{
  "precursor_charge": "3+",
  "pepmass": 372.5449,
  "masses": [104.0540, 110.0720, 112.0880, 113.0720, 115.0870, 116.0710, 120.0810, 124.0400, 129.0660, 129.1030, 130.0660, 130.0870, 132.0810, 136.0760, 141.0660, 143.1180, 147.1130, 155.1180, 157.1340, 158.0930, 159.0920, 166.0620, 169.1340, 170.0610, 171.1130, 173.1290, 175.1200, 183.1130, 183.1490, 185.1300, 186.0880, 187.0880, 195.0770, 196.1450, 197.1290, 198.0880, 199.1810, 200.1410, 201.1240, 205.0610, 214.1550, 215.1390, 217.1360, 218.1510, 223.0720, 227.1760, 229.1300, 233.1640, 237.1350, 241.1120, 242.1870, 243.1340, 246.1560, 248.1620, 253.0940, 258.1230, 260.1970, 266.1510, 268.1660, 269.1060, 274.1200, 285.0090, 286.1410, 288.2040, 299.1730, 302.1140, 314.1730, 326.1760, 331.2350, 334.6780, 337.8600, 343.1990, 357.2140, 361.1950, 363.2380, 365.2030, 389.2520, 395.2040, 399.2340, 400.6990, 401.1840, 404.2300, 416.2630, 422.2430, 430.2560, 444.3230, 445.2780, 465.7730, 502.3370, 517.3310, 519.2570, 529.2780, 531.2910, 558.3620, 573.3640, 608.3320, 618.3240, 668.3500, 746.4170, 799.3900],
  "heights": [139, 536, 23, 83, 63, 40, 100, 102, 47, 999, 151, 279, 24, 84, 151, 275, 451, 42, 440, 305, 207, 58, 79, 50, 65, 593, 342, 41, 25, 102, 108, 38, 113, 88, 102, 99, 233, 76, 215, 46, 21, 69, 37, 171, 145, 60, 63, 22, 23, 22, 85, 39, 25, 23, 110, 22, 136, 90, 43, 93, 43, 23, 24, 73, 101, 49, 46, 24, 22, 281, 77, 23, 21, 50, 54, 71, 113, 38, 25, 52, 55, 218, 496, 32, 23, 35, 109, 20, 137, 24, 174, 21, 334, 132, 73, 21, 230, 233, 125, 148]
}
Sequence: NAALKVDWAK
P(correct): 0.99
Modified residues: none
Calculated mass: 1114.6135 Da
Precursor error: -0.6 ppm
Share of listed intensity explained: 32%
Bonds covered: 8 of 9
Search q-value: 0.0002
Protein: ATP synthase subunit d, mitochondrial (atp7, Q7SI16)
Marked peaks: 147.1130 is y1, 218.1510 is y2, 404.2300 is y3, 519.2570 is y4, 618.3240 is y5, 746.4170 is y6, 430.2560 is y7^2, 465.7730 is y8^2, 186.0880 is b2, 129.1030 is y1-H2O, 130.0870 is y1-NH3, 200.1410 is y2-H2O, 201.1240 is y2-NH3, 365.2030 is y6-NH3^2, 158.0930 is a2, 229.1300 is a3, 343.1990 is int(KVD), 401.1840 is int(VDW), 529.2780 is int(KVDW), 159.0920 is immonium W

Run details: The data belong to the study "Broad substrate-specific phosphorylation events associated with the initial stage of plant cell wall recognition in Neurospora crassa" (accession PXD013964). Sample from Neurospora crassa. Sample details: strain: FGSC 2489; genotype: wild type; medium: Vogel's salts, pre-grown on 2% sucrose; treatment: D-xylose; dose: 2 mM; time: 2 minute. The peptides come from proteins digested with trypsin. The instrument was Q Exactive.